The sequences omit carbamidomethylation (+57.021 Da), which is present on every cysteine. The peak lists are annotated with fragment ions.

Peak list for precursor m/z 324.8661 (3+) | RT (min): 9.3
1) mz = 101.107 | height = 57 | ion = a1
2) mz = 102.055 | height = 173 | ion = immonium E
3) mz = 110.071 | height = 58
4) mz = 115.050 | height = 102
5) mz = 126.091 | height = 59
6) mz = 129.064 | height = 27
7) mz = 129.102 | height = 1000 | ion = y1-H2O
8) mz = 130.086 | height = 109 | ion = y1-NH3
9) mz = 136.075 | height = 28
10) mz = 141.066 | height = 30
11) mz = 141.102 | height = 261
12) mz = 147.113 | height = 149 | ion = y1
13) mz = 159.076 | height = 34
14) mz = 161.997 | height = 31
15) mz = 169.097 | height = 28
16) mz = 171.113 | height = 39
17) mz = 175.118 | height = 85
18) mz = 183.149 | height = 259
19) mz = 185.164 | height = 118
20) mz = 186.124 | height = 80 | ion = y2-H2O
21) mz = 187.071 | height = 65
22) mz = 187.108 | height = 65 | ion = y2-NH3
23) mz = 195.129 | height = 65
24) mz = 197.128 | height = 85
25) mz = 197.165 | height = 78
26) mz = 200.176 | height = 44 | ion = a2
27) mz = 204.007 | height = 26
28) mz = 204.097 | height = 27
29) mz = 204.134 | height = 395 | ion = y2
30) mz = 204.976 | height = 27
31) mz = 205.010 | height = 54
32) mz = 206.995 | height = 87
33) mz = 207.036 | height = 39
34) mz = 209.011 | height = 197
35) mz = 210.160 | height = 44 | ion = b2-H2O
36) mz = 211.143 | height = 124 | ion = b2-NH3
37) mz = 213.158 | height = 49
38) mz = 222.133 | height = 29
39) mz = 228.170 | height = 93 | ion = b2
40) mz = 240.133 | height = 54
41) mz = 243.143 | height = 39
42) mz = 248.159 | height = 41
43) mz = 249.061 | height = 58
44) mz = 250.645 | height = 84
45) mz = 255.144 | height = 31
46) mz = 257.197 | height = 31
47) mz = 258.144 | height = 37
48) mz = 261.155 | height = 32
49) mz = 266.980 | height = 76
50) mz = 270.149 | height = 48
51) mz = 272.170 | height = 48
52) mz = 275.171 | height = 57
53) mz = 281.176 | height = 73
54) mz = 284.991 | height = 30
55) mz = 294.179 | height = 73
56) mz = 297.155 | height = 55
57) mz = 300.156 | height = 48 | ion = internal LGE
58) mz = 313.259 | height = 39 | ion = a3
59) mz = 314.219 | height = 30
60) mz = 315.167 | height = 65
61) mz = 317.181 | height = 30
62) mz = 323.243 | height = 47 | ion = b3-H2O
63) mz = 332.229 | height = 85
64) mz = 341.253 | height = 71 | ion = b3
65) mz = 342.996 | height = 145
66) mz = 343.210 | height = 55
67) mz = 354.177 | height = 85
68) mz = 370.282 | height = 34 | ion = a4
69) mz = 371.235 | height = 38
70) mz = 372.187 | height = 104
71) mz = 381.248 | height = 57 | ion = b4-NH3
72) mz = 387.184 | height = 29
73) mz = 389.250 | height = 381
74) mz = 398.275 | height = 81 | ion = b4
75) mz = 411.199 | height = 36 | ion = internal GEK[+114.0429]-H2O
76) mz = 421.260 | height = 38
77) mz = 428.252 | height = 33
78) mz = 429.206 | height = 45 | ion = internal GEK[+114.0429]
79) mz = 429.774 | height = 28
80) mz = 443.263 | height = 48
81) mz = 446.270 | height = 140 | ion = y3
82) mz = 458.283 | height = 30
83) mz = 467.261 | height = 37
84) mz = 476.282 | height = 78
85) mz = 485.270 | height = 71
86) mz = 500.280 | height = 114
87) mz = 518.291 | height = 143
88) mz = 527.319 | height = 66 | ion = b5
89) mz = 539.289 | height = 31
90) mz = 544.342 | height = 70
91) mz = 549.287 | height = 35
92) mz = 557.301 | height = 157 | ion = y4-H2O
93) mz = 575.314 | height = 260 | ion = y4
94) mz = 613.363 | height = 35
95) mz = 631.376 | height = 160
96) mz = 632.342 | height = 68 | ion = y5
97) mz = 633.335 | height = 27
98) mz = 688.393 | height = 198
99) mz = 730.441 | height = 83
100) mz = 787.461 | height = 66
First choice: KVLGEK[+114.0429]GK - 0.99
Elemental formula: C42H77N13O13
Mass error: +0.1 ppm
Matched intensity: 40%
Protein: Pyruvate kinase PKM (Pkm, P52480)
Observed mass: 971.576 Da

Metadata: Organism of origin: Mus musculus. Sample conditions: material: tibialis anterior muscle (pooled); extract: diGly (K-ε-GG) ubiquitin remnant peptide enrichment. enzyme=trypsin. MS/MS on Orbitrap Fusion Lumos, fragmentation by HCD.